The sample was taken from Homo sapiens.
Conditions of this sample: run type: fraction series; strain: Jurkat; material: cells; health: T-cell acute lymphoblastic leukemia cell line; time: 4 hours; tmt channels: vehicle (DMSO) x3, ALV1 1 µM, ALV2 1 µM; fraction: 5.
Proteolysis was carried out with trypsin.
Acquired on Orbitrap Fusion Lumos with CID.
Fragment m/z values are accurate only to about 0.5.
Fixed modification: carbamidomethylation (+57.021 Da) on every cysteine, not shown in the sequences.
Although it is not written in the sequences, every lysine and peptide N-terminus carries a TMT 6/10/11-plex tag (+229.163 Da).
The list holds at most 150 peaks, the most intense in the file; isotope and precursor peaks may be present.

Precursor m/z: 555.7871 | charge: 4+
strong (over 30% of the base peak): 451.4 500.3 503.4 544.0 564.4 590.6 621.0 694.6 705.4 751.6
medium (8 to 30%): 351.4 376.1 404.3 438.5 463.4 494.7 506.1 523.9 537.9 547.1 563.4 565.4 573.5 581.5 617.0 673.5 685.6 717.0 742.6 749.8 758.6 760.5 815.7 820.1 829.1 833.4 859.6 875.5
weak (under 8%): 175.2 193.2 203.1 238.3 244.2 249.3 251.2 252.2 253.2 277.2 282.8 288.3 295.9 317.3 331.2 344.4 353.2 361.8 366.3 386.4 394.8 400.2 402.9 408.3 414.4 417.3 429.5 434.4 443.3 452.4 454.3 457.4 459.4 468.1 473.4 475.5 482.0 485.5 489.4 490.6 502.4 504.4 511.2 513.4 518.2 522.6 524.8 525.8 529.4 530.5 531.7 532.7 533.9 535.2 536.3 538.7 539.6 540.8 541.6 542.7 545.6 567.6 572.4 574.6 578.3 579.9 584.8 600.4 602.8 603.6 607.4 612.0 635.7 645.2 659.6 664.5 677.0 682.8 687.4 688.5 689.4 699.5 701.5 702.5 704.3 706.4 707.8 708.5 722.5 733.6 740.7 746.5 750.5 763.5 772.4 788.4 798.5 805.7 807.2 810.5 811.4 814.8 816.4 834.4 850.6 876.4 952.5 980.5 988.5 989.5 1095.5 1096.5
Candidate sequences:
* SSVSDQFDHLSSHLYLR: 0.99
Modified residues: only the fixed ones
Formula: C95[13C]4H151N26[15N]O31
Theoretical neutral mass: 2219.1174 Da
Bond coverage: 14 of 16
Protein match: Spatacsin (SPG11, Q96JI7)
Location: 562-578
Organism: Homo sapiens
Neutral mass: 2219.119 Da
What each peak is: y11++ (694.6) | y3 (451.4) | y4 (564.4) | b5 (705.4) | b12-H2O++ (751.6) | y10++ (621.0) | b3 (503.4) | y12+++ (506.1) | y8++ (494.7) | b12++ (760.5) | y9+++ (376.1) | b13++ (829.1) | y9++ (563.4) | b6 (833.4) | b2 (404.3) | y14++ (859.6) | y11+++ (463.4) | b11++ (717.0) | b9++ (617.0) | b13-H2O++ (820.1) | y7 (875.5) | y12++ (758.6) | b10++ (673.5) | y11-H2O++ (685.6) | y5++ (351.4) | y7++ (438.5) | y4 isotope (565.4) | b5 isotope (706.4) | y3 isotope (452.4) | b8 (1095.5) | y2 (288.3) | y5 (701.5) | b4-H2O (572.4) | b3 isotope (504.4) | y6 (788.4) | b6 isotope (834.4) | b5-H2O (687.4) | y7 isotope (876.4) | y1 (175.2) | b7 (980.5) | y5 isotope (702.5) | b8 isotope (1096.5)